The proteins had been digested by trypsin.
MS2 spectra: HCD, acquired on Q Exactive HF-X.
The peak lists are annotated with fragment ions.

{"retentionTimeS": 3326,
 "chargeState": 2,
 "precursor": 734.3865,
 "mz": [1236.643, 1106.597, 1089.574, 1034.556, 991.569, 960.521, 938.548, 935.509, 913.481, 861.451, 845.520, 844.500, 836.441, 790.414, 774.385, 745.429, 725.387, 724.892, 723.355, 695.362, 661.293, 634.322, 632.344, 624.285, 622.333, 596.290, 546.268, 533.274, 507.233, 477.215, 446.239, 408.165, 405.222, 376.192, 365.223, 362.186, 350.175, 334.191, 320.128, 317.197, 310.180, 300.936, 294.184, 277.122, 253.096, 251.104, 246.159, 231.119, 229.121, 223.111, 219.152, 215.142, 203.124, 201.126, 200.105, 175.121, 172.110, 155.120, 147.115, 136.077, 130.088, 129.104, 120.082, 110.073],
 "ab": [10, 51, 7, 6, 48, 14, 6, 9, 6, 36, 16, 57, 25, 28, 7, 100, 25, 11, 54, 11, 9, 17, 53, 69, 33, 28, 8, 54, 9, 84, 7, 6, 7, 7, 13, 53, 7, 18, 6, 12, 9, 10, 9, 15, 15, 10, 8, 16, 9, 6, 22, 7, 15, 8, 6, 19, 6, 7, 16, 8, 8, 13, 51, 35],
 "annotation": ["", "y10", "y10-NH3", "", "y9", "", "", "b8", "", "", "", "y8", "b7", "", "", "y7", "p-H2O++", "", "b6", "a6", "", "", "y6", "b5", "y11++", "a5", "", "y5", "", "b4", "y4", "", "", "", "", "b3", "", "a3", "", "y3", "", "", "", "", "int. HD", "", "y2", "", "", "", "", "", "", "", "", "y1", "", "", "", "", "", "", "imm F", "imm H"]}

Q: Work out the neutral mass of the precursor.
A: 1466.758 Da, the result of (m/z minus 1.00728) times 2.

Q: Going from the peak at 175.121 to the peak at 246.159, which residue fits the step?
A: The gap is 71.038, which matches alanine (A), residue mass 71.037.

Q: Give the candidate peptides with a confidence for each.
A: [-17.0265]-QLHDFVLVSEAAR (probable)